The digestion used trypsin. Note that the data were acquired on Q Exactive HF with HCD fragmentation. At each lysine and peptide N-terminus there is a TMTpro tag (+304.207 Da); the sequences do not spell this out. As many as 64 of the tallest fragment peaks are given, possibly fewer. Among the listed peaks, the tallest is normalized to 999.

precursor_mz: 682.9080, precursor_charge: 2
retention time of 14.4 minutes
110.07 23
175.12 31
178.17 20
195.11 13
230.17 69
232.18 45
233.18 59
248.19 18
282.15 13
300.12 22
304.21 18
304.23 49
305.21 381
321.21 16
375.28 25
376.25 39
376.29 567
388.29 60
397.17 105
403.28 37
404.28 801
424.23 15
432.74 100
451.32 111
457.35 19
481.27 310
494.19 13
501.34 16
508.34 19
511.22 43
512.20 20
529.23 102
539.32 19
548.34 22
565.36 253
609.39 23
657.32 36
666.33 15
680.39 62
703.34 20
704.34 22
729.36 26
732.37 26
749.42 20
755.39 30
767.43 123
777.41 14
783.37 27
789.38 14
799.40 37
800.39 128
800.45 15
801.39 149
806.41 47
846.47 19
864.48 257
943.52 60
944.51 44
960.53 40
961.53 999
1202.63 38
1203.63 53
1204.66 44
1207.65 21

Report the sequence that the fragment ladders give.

In neutral form, the 2+ precursor at m/z 682.9080 has a mass of 1363.801 Da.

The y-ion series, read from the C-terminus, with a start of 19.018 (water plus a proton):
y1 451.32: +432.30 = K(+304.21)
y2 565.36: +114.04 = N
y3 680.39: +115.03 = D
y4 767.43: +87.04 = S
y5 864.48: +97.05 = P
y6 961.53: +97.05 = P
Beyond the last y ion, up to the whole peptide (MH+): 403.28 = V with the terminal +304.21

Series: b; read from: N-terminus; start: a proton (1.007):
b1 404.28: +403.27 = V with the terminal +304.21
b2 501.34: +97.06 = P
b? 800.45: +299.11 = a stretch of undetermined residues
Spacing between the final b ion and MH+ minus water: 546.35 = a mass that would fit K(+304.21) + N

Record: peptide VPPSDNK, matched; mass 1363.796 Da, calculated.

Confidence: 99%
Assignments:
internal-PP: 195.11
internal-PPS: 282.15
internal-PSD: 300.12
tag ion: 305.21
a1: 376.29
internal-PPSD: 397.17
b1: 404.28
y5-NH3²⁺: 424.23
y5²⁺: 432.74
y1: 451.32
y6²⁺: 481.27
b2: 501.34
internal-PPSDN: 511.22
y2-NH3: 548.34
y2: 565.36
y3: 680.39
y4-H2O: 749.42
y4: 767.43
b5: 800.45
y5-H2O: 846.47
y5: 864.48
y6-H2O: 943.52
y6-NH3: 944.51
y6: 961.53